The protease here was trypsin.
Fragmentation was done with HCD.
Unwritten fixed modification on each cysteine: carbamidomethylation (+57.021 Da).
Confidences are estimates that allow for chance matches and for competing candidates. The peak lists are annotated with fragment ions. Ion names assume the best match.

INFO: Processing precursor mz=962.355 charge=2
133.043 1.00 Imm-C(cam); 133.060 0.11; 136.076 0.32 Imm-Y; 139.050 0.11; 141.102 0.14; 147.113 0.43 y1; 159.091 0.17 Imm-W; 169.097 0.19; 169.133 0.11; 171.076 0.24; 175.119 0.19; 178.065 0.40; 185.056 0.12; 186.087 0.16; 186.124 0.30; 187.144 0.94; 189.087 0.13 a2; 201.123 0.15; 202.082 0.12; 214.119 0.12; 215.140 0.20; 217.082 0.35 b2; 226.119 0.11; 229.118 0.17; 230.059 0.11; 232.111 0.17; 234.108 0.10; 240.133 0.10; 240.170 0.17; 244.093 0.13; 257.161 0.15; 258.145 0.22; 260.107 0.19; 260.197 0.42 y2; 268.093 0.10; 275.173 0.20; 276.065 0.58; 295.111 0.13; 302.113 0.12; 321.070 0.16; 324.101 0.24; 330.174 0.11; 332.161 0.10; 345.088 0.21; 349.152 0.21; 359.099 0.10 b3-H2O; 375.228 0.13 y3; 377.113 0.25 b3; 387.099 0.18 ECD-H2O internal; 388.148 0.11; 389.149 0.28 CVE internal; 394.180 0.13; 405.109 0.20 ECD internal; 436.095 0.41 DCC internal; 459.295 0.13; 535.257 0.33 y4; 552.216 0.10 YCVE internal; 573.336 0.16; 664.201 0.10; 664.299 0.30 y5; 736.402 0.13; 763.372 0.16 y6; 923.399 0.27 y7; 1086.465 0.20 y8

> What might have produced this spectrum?
TDCCDWYCVECDIK
Confidence: 0.99
Other contenders: none

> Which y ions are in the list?
y1, y2, y3, y4, y5, y6, y7 and y8.

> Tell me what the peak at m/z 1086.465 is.
The ion observed at m/z 1086.465 is y8. It represents the last 8 residues (YCVECDIK), charge 1+.

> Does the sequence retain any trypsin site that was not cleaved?
None were missed.